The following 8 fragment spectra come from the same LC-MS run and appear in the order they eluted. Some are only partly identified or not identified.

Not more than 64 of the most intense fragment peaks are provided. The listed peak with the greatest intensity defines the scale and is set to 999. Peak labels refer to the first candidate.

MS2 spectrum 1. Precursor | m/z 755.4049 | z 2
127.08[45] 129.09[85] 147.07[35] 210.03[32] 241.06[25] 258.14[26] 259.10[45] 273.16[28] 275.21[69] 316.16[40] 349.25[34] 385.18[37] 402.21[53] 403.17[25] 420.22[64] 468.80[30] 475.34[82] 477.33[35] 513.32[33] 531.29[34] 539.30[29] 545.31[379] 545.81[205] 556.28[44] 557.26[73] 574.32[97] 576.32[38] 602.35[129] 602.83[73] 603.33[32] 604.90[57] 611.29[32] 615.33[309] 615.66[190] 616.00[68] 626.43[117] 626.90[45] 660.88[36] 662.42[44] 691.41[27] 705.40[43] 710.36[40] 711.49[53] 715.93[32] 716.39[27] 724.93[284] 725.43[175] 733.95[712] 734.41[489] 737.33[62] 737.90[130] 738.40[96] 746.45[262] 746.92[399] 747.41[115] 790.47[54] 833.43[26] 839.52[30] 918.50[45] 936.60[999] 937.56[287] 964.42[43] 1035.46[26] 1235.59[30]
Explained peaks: 147.07 -> y1; 275.21 -> y2; 475.34 -> y4; 711.49 -> y6; 839.52 -> y8; 936.60 -> y9; 626.43 -> y12^2; 259.10 -> b2; 403.17 -> b4; 1035.46 -> b10; 1235.59 -> b12; 129.09 -> y1-H2O; 258.14 -> y2-NH3; 545.31 -> y10-H2O^2; 241.06 -> b2-H2O; 385.18 -> b4-H2O; 556.28 -> b5-H2O; 557.26 -> b5-NH3; 710.36 -> b7-H2O; 574.32 -> b5 or y5; 746.45 -> precursor-H2O^2; 937.56 -> y9+i
First choice: EESGK(+43.01)PGAHVTVKK
Probability correct: 90%

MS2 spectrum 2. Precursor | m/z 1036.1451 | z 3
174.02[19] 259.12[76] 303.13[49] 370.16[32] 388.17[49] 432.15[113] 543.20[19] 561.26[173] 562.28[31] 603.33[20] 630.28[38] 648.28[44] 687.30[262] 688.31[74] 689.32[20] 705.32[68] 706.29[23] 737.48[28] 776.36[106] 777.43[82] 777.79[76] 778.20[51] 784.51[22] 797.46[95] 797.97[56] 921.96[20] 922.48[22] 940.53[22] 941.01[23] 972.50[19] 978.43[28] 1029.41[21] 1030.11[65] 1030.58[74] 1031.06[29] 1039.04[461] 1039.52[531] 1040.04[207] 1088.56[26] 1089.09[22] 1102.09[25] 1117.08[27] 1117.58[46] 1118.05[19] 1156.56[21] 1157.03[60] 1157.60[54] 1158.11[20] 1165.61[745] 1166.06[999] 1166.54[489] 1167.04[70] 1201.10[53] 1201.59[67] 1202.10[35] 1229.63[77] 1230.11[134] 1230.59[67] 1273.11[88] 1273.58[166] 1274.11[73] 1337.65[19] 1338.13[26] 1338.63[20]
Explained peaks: no assignments
First choice: none found

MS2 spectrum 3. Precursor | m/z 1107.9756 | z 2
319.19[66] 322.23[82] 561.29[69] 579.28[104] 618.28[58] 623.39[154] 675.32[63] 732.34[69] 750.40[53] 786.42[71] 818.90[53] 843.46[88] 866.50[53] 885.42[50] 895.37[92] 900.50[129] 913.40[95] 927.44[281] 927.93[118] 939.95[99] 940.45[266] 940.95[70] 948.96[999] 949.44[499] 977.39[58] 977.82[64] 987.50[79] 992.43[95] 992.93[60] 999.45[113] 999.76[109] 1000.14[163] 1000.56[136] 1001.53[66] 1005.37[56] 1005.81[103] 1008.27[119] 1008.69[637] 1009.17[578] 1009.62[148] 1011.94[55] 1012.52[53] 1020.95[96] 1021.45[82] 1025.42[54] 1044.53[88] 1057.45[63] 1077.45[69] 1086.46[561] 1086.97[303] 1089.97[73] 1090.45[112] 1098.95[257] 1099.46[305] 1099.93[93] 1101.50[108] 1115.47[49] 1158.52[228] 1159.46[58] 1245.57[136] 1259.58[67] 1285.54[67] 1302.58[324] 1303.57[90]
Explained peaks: 322.23 -> y2; 786.42 -> y6; 843.46 -> y7; 987.50 -> y9; 1044.53 -> y10; 1101.50 -> y11; 1158.52 -> y12; 1245.57 -> y13; 1302.58 -> y14; 818.90 -> y18^2; 948.96 -> y20^2; 992.43 -> y21^2; 1020.95 -> y22^2; 319.19 -> b4; 579.28 -> b6; 750.40 -> b9; 913.40 -> b10; 1057.45 -> b12; 1025.42 -> b23^2; 1285.54 -> y14-NH3; 939.95 -> y20-H2O^2; 1011.94 -> y22-H2O^2; 561.29 -> b6-H2O; 618.28 -> b7-H2O; 675.32 -> b8-H2O; 732.34 -> b9-H2O; 895.37 -> b10-H2O; 885.42 -> a10; 1086.46 -> a13; 623.39 -> y5 or y13^2; 900.50 -> y8 or y19^2; 1099.46 -> precursor-H2O^2; 1159.46 -> y12+i; 1303.57 -> y14+i
First choice: SSGSPYGGGYGSGGGSGGYGSR(+0.98)RF
Probability correct: 55%
Lower-ranked matches: SSGSPYGGGYGSGGGSGGYGSRR(+0.98)F (confidence 35%)
Localization is not certain.

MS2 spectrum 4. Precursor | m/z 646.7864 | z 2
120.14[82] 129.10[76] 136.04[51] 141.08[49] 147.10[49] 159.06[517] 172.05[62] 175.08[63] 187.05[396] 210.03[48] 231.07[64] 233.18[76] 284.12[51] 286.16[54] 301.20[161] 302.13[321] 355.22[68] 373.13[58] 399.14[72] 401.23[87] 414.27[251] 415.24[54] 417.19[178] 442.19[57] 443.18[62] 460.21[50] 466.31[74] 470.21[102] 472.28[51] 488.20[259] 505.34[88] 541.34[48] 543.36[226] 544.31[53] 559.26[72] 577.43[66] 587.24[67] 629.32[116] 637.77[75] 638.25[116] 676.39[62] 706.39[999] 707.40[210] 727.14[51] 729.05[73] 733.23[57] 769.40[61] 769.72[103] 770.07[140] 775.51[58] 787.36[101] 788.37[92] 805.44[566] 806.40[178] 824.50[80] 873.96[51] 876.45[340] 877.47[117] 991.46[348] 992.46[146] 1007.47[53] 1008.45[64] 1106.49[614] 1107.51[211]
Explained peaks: 147.10 -> y1; 301.20 -> y3; 414.27 -> y4; 543.36 -> y5; 706.39 -> y6; 805.44 -> y7; 876.45 -> y8; 991.46 -> y9; 1106.49 -> y10; 187.05 -> b2; 302.13 -> b3; 417.19 -> b4; 488.20 -> b5; 587.24 -> b6; 992.46 -> b9; 129.10 -> y1-H2O; 787.36 -> y7-H2O; 399.14 -> b4-H2O; 470.21 -> b5-H2O; 159.06 -> a2; 460.21 -> a5; 559.26 -> a6; 637.77 -> precursor-H2O^2; 136.04 -> imm. Y; 415.24 -> y4+i; 544.31 -> y5+i; 707.40 -> y6+i; 806.40 -> y7+i; 877.47 -> y8+i; 1107.51 -> y10+i
First choice: DADDAVYELN(-17.03)GK
Probability correct: 75%

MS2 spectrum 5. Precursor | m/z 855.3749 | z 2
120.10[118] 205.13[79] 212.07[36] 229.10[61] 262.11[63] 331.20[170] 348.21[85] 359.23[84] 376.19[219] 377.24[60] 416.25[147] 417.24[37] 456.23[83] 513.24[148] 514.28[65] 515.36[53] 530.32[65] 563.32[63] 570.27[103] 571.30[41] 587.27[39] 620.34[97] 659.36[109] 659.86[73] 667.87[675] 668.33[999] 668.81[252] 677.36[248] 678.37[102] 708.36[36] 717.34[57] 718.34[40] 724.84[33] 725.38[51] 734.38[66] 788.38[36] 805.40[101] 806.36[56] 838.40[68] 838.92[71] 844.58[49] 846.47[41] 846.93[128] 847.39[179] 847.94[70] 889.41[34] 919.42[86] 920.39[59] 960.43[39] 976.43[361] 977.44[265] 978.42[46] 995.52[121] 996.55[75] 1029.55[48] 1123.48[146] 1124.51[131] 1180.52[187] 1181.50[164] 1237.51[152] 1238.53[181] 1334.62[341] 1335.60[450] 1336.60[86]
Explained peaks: 359.23 -> y3; 416.25 -> y4; 563.32 -> y5; 620.34 -> y6; 677.36 -> y7; 805.40 -> y8; 919.42 -> y9; 976.43 -> y10; 1123.48 -> y11; 1180.52 -> y12; 1237.51 -> y13; 1334.62 -> y14; 667.87 -> y14^2; 724.84 -> y15^2; 205.13 -> b2; 376.19 -> b4; 530.32 -> b6; 587.27 -> b7; 734.38 -> b8; 788.38 -> y8-NH3; 456.23 -> b5-NH3; 513.24 -> b6-NH3; 570.27 -> b7-NH3; 717.34 -> b8-NH3; 348.21 -> a4; 846.47 -> precursor-H2O^2; 377.24 -> b4+i; 417.24 -> y4+i; 514.28 -> b6-NH3+i; 571.30 -> b7-NH3+i; 678.37 -> y7+i; 806.36 -> y8+i; 920.39 -> y9+i; 977.44 -> y10+i; 1124.51 -> y11+i; 1181.50 -> y12+i
First choice: FGGNPGGFGNQGGFGN(-17.03)SR
Probability correct: 70%

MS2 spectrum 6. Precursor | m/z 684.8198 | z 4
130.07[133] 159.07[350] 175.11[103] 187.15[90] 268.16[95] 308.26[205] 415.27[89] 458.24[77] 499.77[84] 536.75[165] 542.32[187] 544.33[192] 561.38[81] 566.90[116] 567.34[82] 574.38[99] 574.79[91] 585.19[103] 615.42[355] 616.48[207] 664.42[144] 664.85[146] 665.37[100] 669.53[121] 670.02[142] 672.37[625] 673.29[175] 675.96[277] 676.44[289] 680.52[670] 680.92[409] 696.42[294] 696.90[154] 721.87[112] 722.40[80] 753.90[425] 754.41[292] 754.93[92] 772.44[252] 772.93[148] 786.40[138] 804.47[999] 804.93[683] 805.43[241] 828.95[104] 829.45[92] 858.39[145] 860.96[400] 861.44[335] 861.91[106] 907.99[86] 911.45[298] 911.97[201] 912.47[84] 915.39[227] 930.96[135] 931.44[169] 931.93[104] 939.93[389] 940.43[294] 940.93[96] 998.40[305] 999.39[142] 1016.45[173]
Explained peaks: 175.11 -> y1; 615.42 -> y5; 308.26 -> y5^2; 566.90 -> y9^2; 696.42 -> y11^2; 804.47 -> y13^2; 860.96 -> y14^2; 911.45 -> y15^2; 939.93 -> y16^2; 268.16 -> b2; 415.27 -> b3; 544.33 -> b4; 672.37 -> b5; 858.39 -> b6; 915.39 -> b7; 458.24 -> b7^2; 1016.45 -> b8; 998.40 -> b8-H2O; 680.52 -> precursor-H2O^4; 159.07 -> imm. W; 999.39 -> b8-H2O+i
First choice: (+43.01)-SHFEQWGTLTDC(+57.02)VVM(+15.99)RDPNTKR
Probability correct: 80%

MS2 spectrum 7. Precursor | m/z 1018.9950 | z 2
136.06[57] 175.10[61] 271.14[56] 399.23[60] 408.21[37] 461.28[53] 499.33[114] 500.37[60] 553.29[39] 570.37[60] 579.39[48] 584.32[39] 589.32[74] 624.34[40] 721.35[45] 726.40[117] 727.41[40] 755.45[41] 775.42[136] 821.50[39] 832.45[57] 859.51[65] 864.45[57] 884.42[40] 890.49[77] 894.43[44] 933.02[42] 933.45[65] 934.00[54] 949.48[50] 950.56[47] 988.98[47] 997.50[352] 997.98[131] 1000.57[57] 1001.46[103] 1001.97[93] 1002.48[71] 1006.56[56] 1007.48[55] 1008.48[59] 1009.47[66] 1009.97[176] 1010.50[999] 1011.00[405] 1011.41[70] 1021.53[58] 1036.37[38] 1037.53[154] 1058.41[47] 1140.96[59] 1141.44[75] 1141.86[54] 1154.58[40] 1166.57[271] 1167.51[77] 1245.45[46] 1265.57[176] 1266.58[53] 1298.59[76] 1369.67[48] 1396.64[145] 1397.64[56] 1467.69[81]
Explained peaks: 175.10 -> y1; 461.28 -> y4; 589.32 -> y5; 775.42 -> y7; 890.49 -> y8; 1037.53 -> y9; 1166.57 -> y10; 1265.57 -> y11; 1396.64 -> y12; 1467.69 -> y13; 933.45 -> y17^2; 570.37 -> b5; 1000.57 -> b9; 553.29 -> b5-NH3; 624.34 -> b6-NH3; 755.45 -> b7-NH3; 1009.97 -> precursor-H2O^2; 1167.51 -> y10+i; 1266.58 -> y11+i; 1397.64 -> y12+i
First choice: K(+43.01)NGVQAMVEFDSVQSAQR
Probability correct: 45%
Lower-ranked matches: (+43.01)-KNGVQAMVEFDSVQSAQR (confidence 20%)
Localization is not certain.

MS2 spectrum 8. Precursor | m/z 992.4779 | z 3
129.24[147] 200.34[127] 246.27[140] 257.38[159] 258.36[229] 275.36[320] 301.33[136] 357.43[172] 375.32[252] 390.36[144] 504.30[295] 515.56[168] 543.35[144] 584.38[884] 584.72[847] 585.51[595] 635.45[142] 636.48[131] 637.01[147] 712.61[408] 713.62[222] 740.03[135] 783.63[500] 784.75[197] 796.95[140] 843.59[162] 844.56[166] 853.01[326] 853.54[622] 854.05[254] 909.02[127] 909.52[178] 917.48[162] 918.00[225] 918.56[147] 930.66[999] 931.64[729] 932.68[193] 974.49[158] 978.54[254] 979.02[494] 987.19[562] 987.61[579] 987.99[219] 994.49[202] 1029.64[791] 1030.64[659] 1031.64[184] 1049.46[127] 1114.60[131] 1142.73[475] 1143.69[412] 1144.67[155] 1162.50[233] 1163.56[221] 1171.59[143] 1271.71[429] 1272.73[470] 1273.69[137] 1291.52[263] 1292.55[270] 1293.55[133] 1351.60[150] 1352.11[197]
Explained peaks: 275.36 -> y2; 390.36 -> y3; 584.38 -> y5; 712.61 -> y6; 783.63 -> y7; 930.66 -> y8; 1029.64 -> y9; 515.56 -> y9^2; 1142.73 -> y10; 1271.71 -> y11; 1171.59 -> y21^2; 246.27 -> b2; 375.32 -> b3; 504.30 -> b4; 635.45 -> b5; 1049.46 -> b9; 1291.52 -> b11; 853.01 -> b15^2; 1351.60 -> b24^2; 129.24 -> y1-H2O; 257.38 -> y2-H2O; 258.36 -> y2-NH3; 917.48 -> b16^2 or b8-NH3; 1162.50 -> b10 or y21-H2O^2; 713.62 -> y6+i; 784.75 -> y7+i; 931.64 -> y8+i; 1030.64 -> y9+i; 1143.69 -> y10+i
First choice: (+43.01)-AMEEMNGKDLEGENIEIVFAKPPDQK
Probability correct: 50%

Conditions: Sample organism: Homo sapiens. For digestion, trypsin was used. MS instrument: Orbitrap Fusion Lumos | fragmentation: HCD. Fragment masses are of low resolution, good to about 0.5 m/z.